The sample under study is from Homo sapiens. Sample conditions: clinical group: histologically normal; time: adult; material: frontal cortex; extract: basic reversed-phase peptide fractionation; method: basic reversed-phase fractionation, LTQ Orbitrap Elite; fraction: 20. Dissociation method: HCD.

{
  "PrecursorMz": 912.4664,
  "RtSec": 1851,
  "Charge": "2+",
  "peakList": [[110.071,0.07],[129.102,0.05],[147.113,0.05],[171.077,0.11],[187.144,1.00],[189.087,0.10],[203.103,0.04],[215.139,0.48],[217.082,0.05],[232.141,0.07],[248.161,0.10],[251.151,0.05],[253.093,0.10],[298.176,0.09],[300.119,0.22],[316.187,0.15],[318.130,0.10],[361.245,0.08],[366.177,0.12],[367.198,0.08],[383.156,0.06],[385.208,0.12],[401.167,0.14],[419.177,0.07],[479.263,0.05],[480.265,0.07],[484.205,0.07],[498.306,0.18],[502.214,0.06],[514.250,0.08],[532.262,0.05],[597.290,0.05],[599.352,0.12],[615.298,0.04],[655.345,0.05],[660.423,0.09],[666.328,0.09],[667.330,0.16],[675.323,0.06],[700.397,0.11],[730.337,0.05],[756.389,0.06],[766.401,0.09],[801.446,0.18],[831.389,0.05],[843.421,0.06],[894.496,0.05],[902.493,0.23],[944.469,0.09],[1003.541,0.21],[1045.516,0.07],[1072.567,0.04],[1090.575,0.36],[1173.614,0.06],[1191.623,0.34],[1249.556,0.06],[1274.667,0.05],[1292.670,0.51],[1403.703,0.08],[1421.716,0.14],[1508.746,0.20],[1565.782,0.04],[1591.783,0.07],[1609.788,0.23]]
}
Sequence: TITSETTSTTTTTHITK - 99%
Chemical formula: C75H130N20O32; Monoisotopic mass: 1822.9160 Da; Protein: Band 4.1-like protein 3 (EPB41L3, Q9Y2J2); Organism: Homo sapiens
Peak labels:
187.144,a2+
1292.670,y12+
215.139,b2+
1090.575,y10+
1191.623,y11+
902.493,y8+
1609.788,y15+
300.119,TSE-H2O internal
1003.541,y9+
1508.746,y14+
498.306,y4+
801.446,y7+
316.187,b3+
1421.716,y13+
385.208,b4-H2O+
599.352,y5+
700.397,y6+
171.077,TS-H2O internal
248.161,y2+
189.087,TS internal
318.130,TSE internal
298.176,b3-H2O+
514.250,b5-H2O+
361.245,y3+
1403.703,y13-H2O+
1591.783,y15-H2O+
110.071,H immonium
419.177,TSET internal
1173.614,y11-H2O+
147.113,y1+
251.151,HI internal
532.262,b5+
129.102,y1-H2O+
1274.667,y12-H2O+
217.082,SE internal
203.103,TT internal
1072.567,y10-H2O+
615.298,b6-H2O+